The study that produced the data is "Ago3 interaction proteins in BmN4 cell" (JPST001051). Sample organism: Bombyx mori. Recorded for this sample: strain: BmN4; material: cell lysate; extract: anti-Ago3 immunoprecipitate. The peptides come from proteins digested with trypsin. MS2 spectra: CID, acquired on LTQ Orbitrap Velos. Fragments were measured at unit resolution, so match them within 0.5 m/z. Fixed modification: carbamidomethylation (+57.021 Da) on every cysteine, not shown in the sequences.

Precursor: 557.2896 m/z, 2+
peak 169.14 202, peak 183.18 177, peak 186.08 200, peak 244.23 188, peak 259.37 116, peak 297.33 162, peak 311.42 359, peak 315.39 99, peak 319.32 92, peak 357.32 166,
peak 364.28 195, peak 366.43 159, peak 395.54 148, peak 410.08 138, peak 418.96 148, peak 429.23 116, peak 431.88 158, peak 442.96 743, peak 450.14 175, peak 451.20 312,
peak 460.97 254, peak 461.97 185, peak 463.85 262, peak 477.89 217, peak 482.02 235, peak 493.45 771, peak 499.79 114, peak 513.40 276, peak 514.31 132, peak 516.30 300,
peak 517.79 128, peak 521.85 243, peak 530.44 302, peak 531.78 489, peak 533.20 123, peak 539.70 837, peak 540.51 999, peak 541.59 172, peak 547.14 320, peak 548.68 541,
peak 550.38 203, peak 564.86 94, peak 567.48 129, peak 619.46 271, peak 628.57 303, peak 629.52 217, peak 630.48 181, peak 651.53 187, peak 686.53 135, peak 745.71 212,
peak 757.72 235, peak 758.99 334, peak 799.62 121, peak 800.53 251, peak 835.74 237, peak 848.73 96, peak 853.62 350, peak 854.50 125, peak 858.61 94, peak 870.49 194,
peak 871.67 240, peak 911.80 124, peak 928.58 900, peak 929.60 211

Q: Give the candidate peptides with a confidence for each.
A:
1. GQGNQVTNAPK [99%]

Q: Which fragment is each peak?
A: {"928.58": "y9", "548.68": "p-18^2+", "530.44": "y5", "513.40": "y5-17", "871.67": "y8", "757.72": "y7", "929.60": "y9 M+1", "169.14": "b2-17", "186.08": "b2", "870.49": "b9", "244.23": "y2", "357.32": "b4", "297.33": "y3-18", "567.48": "b6-17", "799.62": "b8", "429.23": "y4", "315.39": "y3"}

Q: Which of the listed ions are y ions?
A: y2, y3, y4, y5, y7, y8 and y9.